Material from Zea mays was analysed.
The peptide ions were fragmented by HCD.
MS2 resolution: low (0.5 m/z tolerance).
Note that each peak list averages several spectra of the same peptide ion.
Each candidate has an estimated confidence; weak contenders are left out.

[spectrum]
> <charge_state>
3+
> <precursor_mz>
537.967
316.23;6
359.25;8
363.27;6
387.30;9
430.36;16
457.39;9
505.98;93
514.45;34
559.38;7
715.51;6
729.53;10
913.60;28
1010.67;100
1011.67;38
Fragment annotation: y4 at 430.36 | y5 +E at 559.38 | y7 +LG at 729.53 | y9 +PS at 913.60 | y9 2+ at 457.39 | y10 +P at 1010.67 | y10 2+ at 505.98 | y15 3+ at 514.45 | b4 at 387.30 | y10 isotope at 1011.67
Candidates:
* APAFSKPPSLGEAIAR, probability 90%
PTMs: none | Intensity explained: 93% | Bond coverage: 7 of 15 | Order taken from the database: P2-F4, S5-K6, P8-S9, L10-G11, A13-R16